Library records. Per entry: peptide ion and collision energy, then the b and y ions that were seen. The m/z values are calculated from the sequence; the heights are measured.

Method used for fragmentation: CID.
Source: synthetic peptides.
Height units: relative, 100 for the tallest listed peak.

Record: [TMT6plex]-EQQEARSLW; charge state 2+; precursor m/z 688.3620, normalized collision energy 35
205.097	3	y1
318.181	3	y2
359.213	25	b1
445.230	1	y7 2+
486.259	52	b6 2+
487.271	21	b2
509.259	2	y8 2+
529.775	45	b7 2+
561.314	6	y4
586.317	46	b8 2+
615.330	29	b3
632.352	97	y5
744.373	100	b4
761.394	9	y6
815.410	22	b5
889.453	10	y7
971.511	2	b6
1017.511	22	y8
1058.543	1	b7
1171.627	3	b8

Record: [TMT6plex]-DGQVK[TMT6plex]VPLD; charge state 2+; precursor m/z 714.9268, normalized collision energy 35
247.129	2	y2
344.182	6	y3
345.197	19	b1
400.758	1	y5 2+
402.219	3	b2
443.250	2	y4
493.805	59	b5 2+
514.321	2	y7 2+
530.277	13	b3
542.832	8	y8 2+
543.340	100	b6 2+
591.866	12	b7 2+
629.346	11	b4
648.408	52	b8 2+
800.508	17	y5
899.576	14	y6
986.604	9	b5
1027.635	2	y7
1084.656	16	y8
1085.672	21	b6
1182.725	1	b7

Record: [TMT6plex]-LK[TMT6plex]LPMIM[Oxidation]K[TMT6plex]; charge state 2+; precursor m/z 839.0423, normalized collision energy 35
343.254	9	b1
376.276	46	y1
489.290	27	y6 2+
521.348	2	b5 2+
523.311	8	y2
577.890	10	b6 2+
636.395	19	y3
651.408	8	b7 2+
667.919	25	y7 2+
700.512	58	b2
767.436	5	y4
813.596	100	b3
864.488	49	y5
910.649	2	b4
977.573	68	y6
1041.689	19	b5
1154.774	29	b6
1301.809	10	b7
1334.830	13	y7

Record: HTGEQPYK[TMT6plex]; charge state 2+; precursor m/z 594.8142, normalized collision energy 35
213.093	2	b4 2+
239.114	19	b2
296.135	3	b3
376.276	16	y1
407.180	9	b7 2+
425.178	18	b4
447.250	1	y5 2+
475.761	10	y6 2+
526.285	19	y7 2+
539.339	17	y2
553.237	47	b5
636.392	100	y3
650.289	2	b6
764.450	20	y4
813.353	4	b7
893.493	5	y5
950.514	48	y6
1051.562	8	y7

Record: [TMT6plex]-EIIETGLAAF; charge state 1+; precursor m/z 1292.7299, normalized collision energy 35
359.213	1	b1
472.297	8	b2
585.381	19	b3
714.424	33	b4
815.471	26	b5
872.493	47	b6
985.577	87	b7
1056.614	100	b8
1127.651	96	b9

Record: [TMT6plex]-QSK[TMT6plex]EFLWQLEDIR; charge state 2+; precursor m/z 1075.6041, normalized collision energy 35
358.229	5	b1
403.230	6	y3
445.261	3	b2
532.273	2	y4
596.361	10	b6 2+
645.357	6	y5
674.848	2	y10 2+
689.400	6	b7 2+
753.429	31	b8 2+
773.415	9	y6
802.519	12	b3
809.971	8	b9 2+
853.477	4	y11 2+
874.493	9	b10 2+
896.993	20	y12 2+
931.561	66	b4
959.495	22	y7
988.548	17	b12 2+
1078.630	14	b5
1191.714	30	b6
1219.647	27	y9
1348.690	13	y10
1377.793	18	b7
1505.852	20	b8
1618.936	8	b9
1705.948	9	y11
1747.978	13	b10
1792.979	9	y12
1863.005	100	b11
1976.089	10	b12

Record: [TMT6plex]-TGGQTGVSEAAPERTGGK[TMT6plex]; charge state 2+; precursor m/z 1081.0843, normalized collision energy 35
376.276	4	y1
388.239	2	b2
445.261	4	b3
490.319	7	y3
558.322	5	y9 2+
573.319	17	b4
591.366	10	y4
666.359	5	y11 2+
674.367	22	b5
715.894	1	y12 2+
731.389	33	b6
744.404	2	y13 2+
747.467	49	y5
785.905	5	b14 2+
794.928	8	y14 2+
830.457	42	b7
836.429	4	b15 2+
864.939	12	b16 2+
876.510	4	y6
887.468	19	y16 2+
893.450	5	b17 2+
915.979	12	y17 2+
917.489	29	b8
973.563	77	y7
1044.600	36	y8
1046.532	70	b9
1115.637	100	y9
1117.569	50	b10
1188.606	71	b11
1244.680	8	y10
1285.659	3	b12
1331.712	45	y11
1414.701	38	b13
1430.780	8	y12
1487.802	32	y13
1570.802	3	b14
1588.849	9	y14
1671.850	1	b15
1716.908	9	y15
1785.893	5	b17
1830.951	16	y17

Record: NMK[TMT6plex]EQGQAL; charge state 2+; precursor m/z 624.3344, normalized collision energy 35
203.139	2	y2
246.091	2	b2
331.198	3	y3
366.699	2	b4 2+
388.219	6	y4
430.729	3	b5 2+
459.239	5	b6 2+
501.793	7	y7 2+
516.278	14	y5
523.269	68	b7 2+
558.787	100	b8 2+
567.313	29	y8 2+
603.349	35	b3
645.320	7	y6
732.391	18	b4
860.450	26	b5
917.471	9	b6
1002.578	9	y7
1045.530	4	b7

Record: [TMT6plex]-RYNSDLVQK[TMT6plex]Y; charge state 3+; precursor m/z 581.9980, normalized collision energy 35
332.192	2	b3 2+
375.708	1	b4 2+
386.271	1	b1
433.222	100	b5 2+
489.764	21	b6 2+
539.339	44	y2
541.308	1	y7 2+
549.335	1	b2
603.327	13	b8 2+
667.398	23	y3
766.466	7	y4
781.956	2	b9 2+
865.437	3	b5
879.550	21	y5
978.521	5	b6
1077.589	2	b7

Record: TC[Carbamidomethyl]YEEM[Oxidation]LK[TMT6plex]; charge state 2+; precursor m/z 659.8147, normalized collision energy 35
262.086	22	b2
376.276	100	y1
383.223	2	y4 2+
425.149	15	b3
447.744	2	y5 2+
489.360	52	y2
529.276	29	y6 2+
554.192	26	b4
609.291	14	y7 2+
636.395	53	y3
683.234	14	b5
765.438	42	y4
830.270	15	b6
894.480	37	y5
943.354	47	b7
1057.544	51	y6

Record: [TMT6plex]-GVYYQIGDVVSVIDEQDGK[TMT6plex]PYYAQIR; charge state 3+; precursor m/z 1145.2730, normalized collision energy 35
386.260	20	b2
549.323	26	b3
650.362	10	y5
662.882	88	y9 2+
712.387	26	b4
720.396	6	y10 2+
784.425	8	y11 2+
813.425	8	y6
840.445	65	b5
848.946	92	y12 2+
906.460	20	y13 2+
910.478	100	y7
953.529	35	b6
963.002	6	y14 2+
1010.551	6	b7
1012.536	6	y15 2+
1056.052	14	y16 2+
1105.586	18	y17 2+
1125.578	65	b8
1155.121	10	y18 2+
1212.634	10	y19 2+
1224.646	27	b9
1241.145	22	y20 2+
1262.670	67	b19 2+
1267.736	4	y8
1297.687	14	y21 2+
1311.197	4	b20 2+
1323.715	39	b10
1324.757	63	y9
1361.716	6	y22 2+
1392.729	18	b21 2+
1410.747	10	b11
1439.784	10	y10
1443.248	22	y23 2+
1474.260	12	b22 2+
1509.815	16	b12
1524.779	35	y24 2+
1567.843	8	y11
1573.808	14	b24 2+
1574.314	10	y25 2+
1622.899	12	b13
1630.350	24	b25 2+
1696.886	14	y12
1737.926	31	b14
1811.913	10	y13
1866.969	4	b15
1924.997	8	y14

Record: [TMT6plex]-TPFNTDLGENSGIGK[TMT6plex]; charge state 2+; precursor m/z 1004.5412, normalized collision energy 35
331.218	18	b1
376.276	28	y1
433.297	30	y2
546.381	7	y3
575.339	15	b3
603.403	18	y4
660.354	3	y11 2+
689.382	13	b4
690.435	28	y5
717.375	2	y12 2+
790.430	8	b5
804.478	27	y6
839.436	40	y14 2+
905.457	92	b6
933.520	15	y7
990.542	30	y8
1018.541	8	b7
1075.562	7	b8
1103.626	100	y9
1204.605	15	b9
1218.653	18	y10
1318.648	5	b10
1319.700	22	y11
1405.680	5	b11
1433.743	7	y12
1462.701	2	b12
1575.785	10	b13
1580.812	2	y13
1632.807	7	b14
1677.865	42	y14

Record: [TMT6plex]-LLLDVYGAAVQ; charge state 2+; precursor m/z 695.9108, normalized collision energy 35
246.145	22	y2
317.182	11	y3
343.254	6	b1
445.241	17	y5
456.338	6	b2
608.304	39	y6
684.449	11	b4
783.518	33	b5
946.581	33	b6
1074.640	44	b8
1145.677	78	b9
1244.745	100	b10

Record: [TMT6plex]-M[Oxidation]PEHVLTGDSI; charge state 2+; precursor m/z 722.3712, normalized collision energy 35
377.206	8	b1
420.218	32	b5 2+
421.224	1	y8 2+
474.258	12	b2
476.760	29	b6 2+
485.746	10	y9 2+
492.230	24	y5
527.284	11	b7 2+
534.272	2	y10 2+
555.794	9	b8 2+
603.301	10	b3
605.314	33	y6
613.308	100	b9 2+
656.824	92	b10 2+
704.383	43	y7
740.360	25	b4
839.428	52	b5
841.441	7	y8
952.512	56	b6
1053.560	4	b7
1067.537	8	y10